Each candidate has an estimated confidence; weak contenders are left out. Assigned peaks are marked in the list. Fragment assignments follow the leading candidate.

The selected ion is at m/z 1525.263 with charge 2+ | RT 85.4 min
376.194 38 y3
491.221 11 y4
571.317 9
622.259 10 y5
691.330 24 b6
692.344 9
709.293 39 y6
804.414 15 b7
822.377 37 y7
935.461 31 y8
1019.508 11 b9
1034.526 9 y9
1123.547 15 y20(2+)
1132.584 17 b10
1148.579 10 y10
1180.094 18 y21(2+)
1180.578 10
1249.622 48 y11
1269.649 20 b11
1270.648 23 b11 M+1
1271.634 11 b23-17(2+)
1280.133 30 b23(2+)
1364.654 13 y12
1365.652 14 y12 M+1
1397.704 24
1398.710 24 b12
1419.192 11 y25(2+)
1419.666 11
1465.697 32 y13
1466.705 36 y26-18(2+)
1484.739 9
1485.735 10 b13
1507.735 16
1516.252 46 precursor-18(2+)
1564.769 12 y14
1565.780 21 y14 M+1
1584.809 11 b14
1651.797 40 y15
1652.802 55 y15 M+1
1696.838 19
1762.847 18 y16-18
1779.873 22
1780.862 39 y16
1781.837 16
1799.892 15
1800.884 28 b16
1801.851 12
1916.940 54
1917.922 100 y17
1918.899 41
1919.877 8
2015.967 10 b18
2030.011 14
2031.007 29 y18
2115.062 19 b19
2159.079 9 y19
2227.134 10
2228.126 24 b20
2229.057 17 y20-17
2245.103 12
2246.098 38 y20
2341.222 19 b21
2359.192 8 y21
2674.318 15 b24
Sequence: VLYDAEISQIHQ(+0.98)SVTDTNVILSMDNSR
Certainty: 85%
Modified residues: deamidation on Q12
Chemical formula: C129H209N35O48S
Bonds covered: 20 of 26
Measured neutral mass: 3048.511 Da
Residues whose order the peaks leave open: V1-L2, Y3-E6, N25-R27

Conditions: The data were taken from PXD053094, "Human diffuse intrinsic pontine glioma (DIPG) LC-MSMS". Species: Homo sapiens. Sample conditions: material: anti-Flag immunoprecipitate from whole-cell lysate; extract: Flag affinity pull-down, SDS-PAGE gel bands. Digested with trypsin. Run on Q Exactive HF, fragmented with HCD.